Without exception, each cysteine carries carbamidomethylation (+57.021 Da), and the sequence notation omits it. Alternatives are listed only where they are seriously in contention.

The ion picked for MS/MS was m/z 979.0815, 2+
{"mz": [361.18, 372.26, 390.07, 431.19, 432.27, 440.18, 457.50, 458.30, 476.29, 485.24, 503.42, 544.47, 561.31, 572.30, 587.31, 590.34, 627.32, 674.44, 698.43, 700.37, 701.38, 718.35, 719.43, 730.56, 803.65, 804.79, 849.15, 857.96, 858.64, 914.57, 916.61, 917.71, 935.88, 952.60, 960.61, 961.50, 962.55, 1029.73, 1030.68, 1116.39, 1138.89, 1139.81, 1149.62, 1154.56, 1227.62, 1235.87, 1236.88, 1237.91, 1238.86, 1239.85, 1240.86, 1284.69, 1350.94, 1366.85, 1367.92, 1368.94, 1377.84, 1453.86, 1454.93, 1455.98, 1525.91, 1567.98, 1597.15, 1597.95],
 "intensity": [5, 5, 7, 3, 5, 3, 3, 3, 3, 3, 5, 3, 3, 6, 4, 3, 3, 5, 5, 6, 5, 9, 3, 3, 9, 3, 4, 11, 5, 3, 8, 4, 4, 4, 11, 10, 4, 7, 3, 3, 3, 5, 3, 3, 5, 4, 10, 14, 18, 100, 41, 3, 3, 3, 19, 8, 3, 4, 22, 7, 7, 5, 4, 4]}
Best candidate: EIFLSQPILLELEAPLK(+4.03) - 99%
Molecular formula: C93H149[2H]4N19O26
Precursor mass error: -0.0 ppm
Explained intensity: 65%
Neutral mass: 1956.148 Da
Stretches of unproven order: P7-I8, P15-K17
Peak annotations:
361.18,y3
372.26,b3-H2O
432.27,y4
485.24,b4-H2O
503.42,b4
544.47,y5-NH3
561.31,y5
572.30,b5-H2O
590.34,b5
674.44,y6
700.37,b6-H2O
718.35,b6
719.43,b6 M+1
803.65,y7
804.79,y7 M+1
857.96,y15++
914.57,y16++
916.61,y8
917.71,y8 M+1
1029.73,y9
1030.68,y9 M+1
1239.85,y11
1240.86,y11 M+1
1350.94,y12-NH3
1367.92,y12
1368.94,y12 M+1
1454.93,y13
1455.98,y13 M+1
1525.91,b13
1567.98,y14

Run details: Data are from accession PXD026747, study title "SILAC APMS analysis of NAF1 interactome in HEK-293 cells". The analysed material came from Homo sapiens. Sample conditions: strain: Flp-In T-REx 293; material: cells; time: 3 h induction. Proteins were cut into peptides with trypsin. Acquisition was done on LTQ Orbitrap Elite. Low-resolution MS/MS; allow 0.5 m/z on fragment masses.